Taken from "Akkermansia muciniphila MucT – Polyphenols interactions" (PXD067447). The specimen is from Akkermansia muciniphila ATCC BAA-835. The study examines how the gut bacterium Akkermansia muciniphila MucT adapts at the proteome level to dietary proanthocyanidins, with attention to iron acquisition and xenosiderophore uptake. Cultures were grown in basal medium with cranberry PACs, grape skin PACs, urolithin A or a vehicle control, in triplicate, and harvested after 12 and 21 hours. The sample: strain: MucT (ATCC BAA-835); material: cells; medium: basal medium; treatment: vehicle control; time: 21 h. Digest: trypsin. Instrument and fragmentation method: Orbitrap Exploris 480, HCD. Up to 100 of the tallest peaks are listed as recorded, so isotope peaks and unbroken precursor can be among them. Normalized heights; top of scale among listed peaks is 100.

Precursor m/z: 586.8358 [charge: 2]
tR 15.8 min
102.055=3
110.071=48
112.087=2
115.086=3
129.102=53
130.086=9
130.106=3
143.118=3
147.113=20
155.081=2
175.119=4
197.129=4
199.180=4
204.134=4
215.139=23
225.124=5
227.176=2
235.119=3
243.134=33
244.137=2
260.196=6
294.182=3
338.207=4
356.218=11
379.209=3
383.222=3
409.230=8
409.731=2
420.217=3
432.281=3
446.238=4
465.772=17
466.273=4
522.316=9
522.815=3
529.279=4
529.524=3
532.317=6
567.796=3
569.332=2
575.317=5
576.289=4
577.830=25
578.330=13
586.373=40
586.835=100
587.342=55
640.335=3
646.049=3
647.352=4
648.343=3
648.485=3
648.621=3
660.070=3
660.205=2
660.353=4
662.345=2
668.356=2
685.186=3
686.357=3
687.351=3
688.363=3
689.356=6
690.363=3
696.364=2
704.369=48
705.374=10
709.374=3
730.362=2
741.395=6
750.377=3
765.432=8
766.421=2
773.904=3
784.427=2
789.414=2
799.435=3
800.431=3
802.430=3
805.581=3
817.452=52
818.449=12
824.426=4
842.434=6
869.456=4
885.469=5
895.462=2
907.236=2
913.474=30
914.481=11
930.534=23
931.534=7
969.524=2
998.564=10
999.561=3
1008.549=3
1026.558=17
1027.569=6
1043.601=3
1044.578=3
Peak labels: y1 (147.11), y2 (204.13), y5 (532.32), y6 (647.35), y7 (704.37), y8 (817.45), y8++ (409.23), y9 (930.53), y9++ (465.77), y10++ (522.32), b2 (243.13), b3 (356.22), b10 (1026.56), y1-H2O (129.10), y1-NH3 (130.09), y7-H2O (686.36), y8-H2O (799.44), b2-H2O (225.12), b3-H2O (338.21), b10-H2O (1008.55), a1 (102.06), a2 (215.14), a10 (998.56), precursor-H2O++ (577.83), precursor++ (586.84), int(LI-CO) (199.18), int(LI) (227.18), R-NH3 immonium (112.09), y1-H2O isotope (130.11), b2 isotope (244.14), y8++ isotope (409.73), y9++ isotope (466.27), y10++ isotope (522.82), precursor-H2O++ isotope (578.33), precursor++ isotope (587.34), y7 isotope (705.37), y8 isotope (818.45), y9 isotope (931.53), a10 isotope (999.56), b10 isotope (1027.57)
Proposed sequence: ELIIGDRATGK (0.99)
Calculated mass: 1171.6561 Da
Precursor mass error: +0.8 ppm
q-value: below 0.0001
Species: Akkermansia muciniphila
Neutral mass: 1171.657 Da
Residues whose order the peaks leave open: R7-T9